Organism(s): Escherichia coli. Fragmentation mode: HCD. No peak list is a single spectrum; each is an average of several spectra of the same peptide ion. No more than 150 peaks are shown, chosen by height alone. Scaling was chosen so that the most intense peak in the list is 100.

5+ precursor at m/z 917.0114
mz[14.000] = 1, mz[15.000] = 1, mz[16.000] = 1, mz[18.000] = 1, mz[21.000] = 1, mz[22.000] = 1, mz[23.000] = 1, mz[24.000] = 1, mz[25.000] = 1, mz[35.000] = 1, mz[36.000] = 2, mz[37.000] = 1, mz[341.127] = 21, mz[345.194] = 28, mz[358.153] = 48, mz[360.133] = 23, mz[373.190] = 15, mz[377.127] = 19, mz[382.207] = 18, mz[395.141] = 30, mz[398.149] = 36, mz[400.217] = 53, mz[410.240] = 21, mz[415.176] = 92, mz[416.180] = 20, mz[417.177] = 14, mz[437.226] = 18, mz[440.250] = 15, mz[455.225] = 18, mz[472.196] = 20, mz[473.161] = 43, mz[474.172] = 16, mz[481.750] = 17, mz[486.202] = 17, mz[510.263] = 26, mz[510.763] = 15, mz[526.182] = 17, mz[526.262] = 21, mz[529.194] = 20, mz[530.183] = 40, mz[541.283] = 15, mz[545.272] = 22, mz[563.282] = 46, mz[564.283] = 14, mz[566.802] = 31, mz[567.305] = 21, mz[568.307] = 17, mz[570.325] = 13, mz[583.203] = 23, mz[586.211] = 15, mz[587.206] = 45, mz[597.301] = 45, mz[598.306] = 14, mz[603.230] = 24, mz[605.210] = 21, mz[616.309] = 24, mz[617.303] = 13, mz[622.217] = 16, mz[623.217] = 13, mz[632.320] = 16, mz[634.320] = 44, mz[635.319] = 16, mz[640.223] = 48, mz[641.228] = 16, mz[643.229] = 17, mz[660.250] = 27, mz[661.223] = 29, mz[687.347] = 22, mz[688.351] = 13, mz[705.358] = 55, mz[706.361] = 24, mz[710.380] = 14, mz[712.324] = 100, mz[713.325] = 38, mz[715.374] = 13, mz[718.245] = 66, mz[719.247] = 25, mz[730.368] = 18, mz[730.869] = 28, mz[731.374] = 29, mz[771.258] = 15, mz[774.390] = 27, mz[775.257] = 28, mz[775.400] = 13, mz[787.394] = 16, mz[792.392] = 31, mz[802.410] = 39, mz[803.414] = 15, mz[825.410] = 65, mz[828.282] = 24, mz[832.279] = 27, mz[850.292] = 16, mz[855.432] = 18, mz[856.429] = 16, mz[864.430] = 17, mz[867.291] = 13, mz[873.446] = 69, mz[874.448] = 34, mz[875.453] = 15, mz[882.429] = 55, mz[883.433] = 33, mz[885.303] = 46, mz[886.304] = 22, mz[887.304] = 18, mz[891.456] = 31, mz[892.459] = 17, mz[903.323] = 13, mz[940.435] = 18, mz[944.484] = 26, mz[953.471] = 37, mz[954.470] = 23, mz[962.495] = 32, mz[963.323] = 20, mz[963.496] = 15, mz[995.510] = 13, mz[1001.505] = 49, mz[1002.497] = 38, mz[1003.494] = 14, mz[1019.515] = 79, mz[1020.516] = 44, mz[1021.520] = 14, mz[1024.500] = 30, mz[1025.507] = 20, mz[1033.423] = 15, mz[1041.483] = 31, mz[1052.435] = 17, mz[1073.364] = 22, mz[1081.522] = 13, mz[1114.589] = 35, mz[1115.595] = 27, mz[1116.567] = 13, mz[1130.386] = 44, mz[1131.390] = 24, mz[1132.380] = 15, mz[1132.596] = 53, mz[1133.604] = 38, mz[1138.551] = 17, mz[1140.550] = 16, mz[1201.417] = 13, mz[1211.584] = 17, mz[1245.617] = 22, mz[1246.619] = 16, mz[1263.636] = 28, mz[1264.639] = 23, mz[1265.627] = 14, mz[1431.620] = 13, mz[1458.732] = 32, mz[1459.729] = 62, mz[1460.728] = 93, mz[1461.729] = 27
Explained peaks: y4 (395.14); y5 (526.18); y6 (583.20); y7 (640.22); y8 (771.26); y9 (828.28); y10 (885.30); y12 (1073.36); y13 (1130.39); y14 (1201.42); b4 (400.22); b5 (563.28); b6 (634.32); b7 (705.36); b8 (792.39); b9 (891.46); b10 (962.50); b11 (1019.52); b12 (1132.60); b13 (1263.64); y4-H2O (377.13); b4-H2O (382.21); b5-H2O (545.27); b6-H2O (616.31); b7-H2O (687.35); b9-H2O (873.45); b10-H2O (944.48); b11-H2O (1001.51); b12-H2O (1114.59); b13-H2O (1245.62); b15-NH3 (1460.73); int(AGLM) (373.19); b5 13C (564.28); b6-H2O 13C (617.30); b6 13C (635.32); y7 13C (641.23); b7-H2O 13C (688.35); b7 13C (706.36); b9-H2O 13C (874.45); b9-H2O 13C2 (875.45); y10 13C (886.30); y10 13C2 (887.30); b9 13C (892.46); b10 13C (963.50); b11-H2O 13C (1002.50); b11-H2O 13C2 (1003.49); b11 13C (1020.52); b11 13C2 (1021.52); b12-H2O 13C (1115.60); y13 13C (1131.39); y13 13C2 (1132.38); b12 13C (1133.60); b13-H2O 13C (1246.62); b13 13C (1264.64); b13 13C2 (1265.63); b15-NH3 13C (1461.73)
Candidate sequences:
- SALQYAASVAGLMITTEC(+57.02)MVTDLPKN(+0.98)DAADLGAAGGMGGMGGMGGMM [90%]
PTMs: carbamidomethylation on C18 and deamidation on N26
Formula: C188H310N50O66S8
Theoretical neutral mass: 4580.0204 Da
Share of listed intensity explained: 44%
Backbone bonds with an ion: 20 of 46
Protein match: Chaperonin GroEL (groEL, P0A6F5)
Residues: 502-548
Stretches of unproven order: S1-Q4, I14-A33, G36-M37, G44-M47